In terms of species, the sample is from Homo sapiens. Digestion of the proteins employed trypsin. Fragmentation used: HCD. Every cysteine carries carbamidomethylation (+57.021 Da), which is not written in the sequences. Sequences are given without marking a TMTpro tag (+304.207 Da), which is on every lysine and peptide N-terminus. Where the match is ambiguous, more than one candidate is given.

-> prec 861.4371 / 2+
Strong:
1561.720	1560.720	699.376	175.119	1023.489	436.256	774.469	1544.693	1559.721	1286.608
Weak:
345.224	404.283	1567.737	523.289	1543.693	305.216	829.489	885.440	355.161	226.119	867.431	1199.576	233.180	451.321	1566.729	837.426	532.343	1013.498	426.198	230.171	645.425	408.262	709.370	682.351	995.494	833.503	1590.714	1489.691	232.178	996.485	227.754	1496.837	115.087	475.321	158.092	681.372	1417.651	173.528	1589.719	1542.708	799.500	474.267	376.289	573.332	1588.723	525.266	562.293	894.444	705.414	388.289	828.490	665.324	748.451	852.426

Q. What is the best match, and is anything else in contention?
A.
1) MSWQGEPQEAVR [99%]

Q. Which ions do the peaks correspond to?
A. 699.376 is y_6+, 175.119 is y_1+, 1023.489 is b_6+, 436.256 is b_1+, 1286.608 is y_11+, 345.224 is y_3+, 523.289 is b_2+, 305.216 is tag ion, 885.440 is y_8+, 355.161 is internal EPQ, 867.431 is y_8-H2O+, 1199.576 is y_10+, 837.426 is b_4+, 1013.498 is y_9+, 426.198 is internal PQEA, 408.262 is a_1+, 709.370 is b_3+, 682.351 is y_6-NH3+, 995.494 is y_9-H2O+, 996.485 is y_9-NH3+, 158.092 is y_1-NH3+, 681.372 is a_3+, 474.267 is y_4+, 525.266 is internal PQEAV, 894.444 is b_5+, 852.426 is p-H2O++

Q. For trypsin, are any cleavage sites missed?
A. The peptide contains none.

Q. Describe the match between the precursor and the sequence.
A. The error is +4.0 ppm relative to the theoretical m/z of 861.4336.